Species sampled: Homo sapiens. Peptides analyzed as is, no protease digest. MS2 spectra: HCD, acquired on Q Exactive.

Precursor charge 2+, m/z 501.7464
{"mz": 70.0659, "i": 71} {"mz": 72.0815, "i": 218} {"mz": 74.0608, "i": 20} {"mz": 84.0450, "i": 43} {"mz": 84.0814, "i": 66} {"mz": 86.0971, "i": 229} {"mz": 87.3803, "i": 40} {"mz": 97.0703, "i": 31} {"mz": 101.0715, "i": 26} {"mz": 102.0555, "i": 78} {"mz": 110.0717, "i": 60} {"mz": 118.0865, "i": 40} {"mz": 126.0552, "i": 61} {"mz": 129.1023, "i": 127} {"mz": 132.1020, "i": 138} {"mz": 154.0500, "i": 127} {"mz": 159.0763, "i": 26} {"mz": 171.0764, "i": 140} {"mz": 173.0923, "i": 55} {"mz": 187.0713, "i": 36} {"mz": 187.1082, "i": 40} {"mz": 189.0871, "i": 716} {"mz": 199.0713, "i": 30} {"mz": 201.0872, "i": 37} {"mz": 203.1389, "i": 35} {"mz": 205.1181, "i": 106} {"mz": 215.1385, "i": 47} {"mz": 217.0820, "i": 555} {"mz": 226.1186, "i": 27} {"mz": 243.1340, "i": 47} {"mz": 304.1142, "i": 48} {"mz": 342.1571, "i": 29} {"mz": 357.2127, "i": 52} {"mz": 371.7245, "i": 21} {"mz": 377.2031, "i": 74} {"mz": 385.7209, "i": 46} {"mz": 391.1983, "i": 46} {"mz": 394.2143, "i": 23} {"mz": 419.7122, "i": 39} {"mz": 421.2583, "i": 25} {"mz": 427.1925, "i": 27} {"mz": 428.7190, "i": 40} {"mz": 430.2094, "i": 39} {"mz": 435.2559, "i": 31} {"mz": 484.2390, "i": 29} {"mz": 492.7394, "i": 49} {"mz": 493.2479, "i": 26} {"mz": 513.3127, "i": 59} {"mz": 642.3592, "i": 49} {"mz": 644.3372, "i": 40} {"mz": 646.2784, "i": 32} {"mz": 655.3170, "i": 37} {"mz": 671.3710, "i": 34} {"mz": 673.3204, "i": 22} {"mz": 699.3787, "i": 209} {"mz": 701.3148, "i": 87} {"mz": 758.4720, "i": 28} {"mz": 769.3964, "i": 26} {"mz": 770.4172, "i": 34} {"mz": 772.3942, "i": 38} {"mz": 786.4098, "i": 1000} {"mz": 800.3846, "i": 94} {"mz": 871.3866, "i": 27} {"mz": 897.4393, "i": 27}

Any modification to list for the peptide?
No modifications to list.

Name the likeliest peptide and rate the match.
SESGERPQI 99%

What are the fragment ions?
y7: 786.4098
a2: 189.0871
b2: 217.0820
L/I immonium: 86.0971
y6: 699.3787
y1: 132.1020
E immonium: 102.0555
P immonium: 70.0659
y4: 513.3127
y3: 357.2127
y5: 642.3592
prec-18^2+: 492.7394
b3: 304.1142
y2-17: 243.1340
E-18 immonium: 84.0450
int(GE): 187.0713
b6: 646.2784
b2-18: 199.0713
int(PQ): 226.1186
b8: 871.3866
b8-18^2+: 427.1925
y8-18: 897.4393
Q immonium: 101.0715
int(GE-28): 159.0763

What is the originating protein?
Histone acetyltransferase KAT5 (KAT5, Q92993), residues 431 to 439.

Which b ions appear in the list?
b2, b3, b6 and b8.

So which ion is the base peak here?
m/z 786.4098 corresponds to y7, i.e. the last 7 residues (SGERPQI), charge 1+.

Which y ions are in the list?
y1, y3, y4, y5, y6 and y7.